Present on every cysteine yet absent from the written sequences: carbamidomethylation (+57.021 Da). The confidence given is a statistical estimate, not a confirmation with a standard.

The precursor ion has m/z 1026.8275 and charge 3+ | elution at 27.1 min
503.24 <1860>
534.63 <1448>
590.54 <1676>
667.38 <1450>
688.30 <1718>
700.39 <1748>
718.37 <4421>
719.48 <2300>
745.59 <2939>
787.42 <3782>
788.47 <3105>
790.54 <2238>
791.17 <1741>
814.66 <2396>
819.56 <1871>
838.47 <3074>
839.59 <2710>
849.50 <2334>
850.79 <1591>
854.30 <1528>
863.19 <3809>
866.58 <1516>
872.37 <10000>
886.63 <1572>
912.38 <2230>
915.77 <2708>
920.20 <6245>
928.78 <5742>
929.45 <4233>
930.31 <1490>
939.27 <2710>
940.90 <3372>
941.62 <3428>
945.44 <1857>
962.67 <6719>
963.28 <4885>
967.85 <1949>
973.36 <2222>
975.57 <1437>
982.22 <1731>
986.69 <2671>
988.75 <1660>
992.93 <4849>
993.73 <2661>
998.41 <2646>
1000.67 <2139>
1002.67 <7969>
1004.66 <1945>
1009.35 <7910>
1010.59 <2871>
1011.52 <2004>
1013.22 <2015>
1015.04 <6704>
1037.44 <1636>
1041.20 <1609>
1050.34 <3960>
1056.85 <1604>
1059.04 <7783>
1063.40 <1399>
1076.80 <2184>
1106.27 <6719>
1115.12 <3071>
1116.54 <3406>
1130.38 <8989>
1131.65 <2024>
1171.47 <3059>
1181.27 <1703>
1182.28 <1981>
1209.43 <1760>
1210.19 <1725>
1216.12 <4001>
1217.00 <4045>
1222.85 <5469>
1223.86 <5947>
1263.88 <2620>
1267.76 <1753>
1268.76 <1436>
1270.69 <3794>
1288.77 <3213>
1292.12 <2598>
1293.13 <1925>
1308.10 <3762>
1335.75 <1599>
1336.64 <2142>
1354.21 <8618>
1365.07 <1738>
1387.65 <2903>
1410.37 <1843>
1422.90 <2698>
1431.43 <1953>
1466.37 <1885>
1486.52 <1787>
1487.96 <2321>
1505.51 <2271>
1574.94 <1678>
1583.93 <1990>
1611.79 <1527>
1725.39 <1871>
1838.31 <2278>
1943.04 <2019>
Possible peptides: {"EELFQGDAFHQ[Deamidated]SDTHIFIIMGASGDLAK": 0.40, "EELFQ[Deamidated]GDAFHQSDTHIFIIMGASGDLAK": 0.35, "EELFQGDAFHQSDTHIFIIMGASGDLAK at M+1": 0.05, "none of these": 0.20}
Measured neutral mass: 3077.461 Da
Marked peaks for the leading candidate: 503.24 y5, 590.54 y6, 718.37 y8, 849.50 y9, 962.67 y10, 1222.85 y12, 1335.75 y13, 787.42 y15^2, 1217.00 y23^2, 1354.21 y25^2, 819.56 b7, 1037.44 b9, 872.37 b15^2, 1002.67 b17^2, 1059.04 b18^2, 1181.27 b20^2, 1288.77 b23^2, 1431.43 b26^2, 920.20 b16-18^2, 1050.34 b18-18^2, 719.48 y8 13C

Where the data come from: The sample under study is from Homo sapiens. The proteins underwent trypsin digestion. Instrument: LTQ Orbitrap; fragmentation: CID. Fragments were measured at unit resolution, so match them within 0.5 m/z.